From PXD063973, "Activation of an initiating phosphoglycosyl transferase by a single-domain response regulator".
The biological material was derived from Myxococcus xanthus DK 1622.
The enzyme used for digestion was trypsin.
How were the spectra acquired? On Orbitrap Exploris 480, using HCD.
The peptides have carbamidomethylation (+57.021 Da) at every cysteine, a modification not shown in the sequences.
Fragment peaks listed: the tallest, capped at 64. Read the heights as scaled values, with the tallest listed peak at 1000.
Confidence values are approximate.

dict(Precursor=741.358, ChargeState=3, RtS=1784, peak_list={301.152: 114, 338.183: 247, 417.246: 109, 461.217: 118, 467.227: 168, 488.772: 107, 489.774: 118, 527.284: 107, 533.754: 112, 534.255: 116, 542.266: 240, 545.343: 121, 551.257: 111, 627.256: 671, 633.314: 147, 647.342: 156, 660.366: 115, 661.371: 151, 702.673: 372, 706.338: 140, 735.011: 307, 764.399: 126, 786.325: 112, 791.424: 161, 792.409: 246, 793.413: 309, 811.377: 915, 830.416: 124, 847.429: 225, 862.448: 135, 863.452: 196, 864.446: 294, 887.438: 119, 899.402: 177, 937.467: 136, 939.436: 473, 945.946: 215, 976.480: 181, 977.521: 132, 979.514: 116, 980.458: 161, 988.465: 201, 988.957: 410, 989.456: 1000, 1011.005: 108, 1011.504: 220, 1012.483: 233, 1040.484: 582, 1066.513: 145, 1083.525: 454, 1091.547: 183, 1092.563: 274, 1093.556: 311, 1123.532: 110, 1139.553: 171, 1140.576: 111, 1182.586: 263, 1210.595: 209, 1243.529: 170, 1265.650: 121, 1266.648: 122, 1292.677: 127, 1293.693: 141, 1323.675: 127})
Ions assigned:
ion	m/z
y6	811.377
y4	627.256
y8	1040.484
y7	939.436
b10	1083.525
b11	1182.586
y2	338.183
b10²⁺	542.266
b9	1012.483
y17²⁺+i	1011.504
y10	1210.595
b8	899.402
y9	1139.553
y3	467.227
b12-H2O²⁺	633.314
y16²⁺	937.467
y11	1323.675
y7-H2O²⁺	461.217
b10-NH3²⁺+i	534.255
TQA internal	301.152
b7	786.325
b10-NH3²⁺	533.754
y17²⁺	1011.005
ID: NSFNEGHILAVTQAICEYR
Est. probability: 99%
Runners-up: n/a
PTMs: only the fixed ones | Elemental formula: C96H148N28O31S | Matched intensity: 43% | Cleavages seen: 12 of 18 | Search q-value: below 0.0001 | Protein: Phosphoglucomutase (pgm, Q1D2S8) | Protein positions: 53-71 | Stretches of unproven order: N1-S2, N4-H7, A14-I15, Y18-R19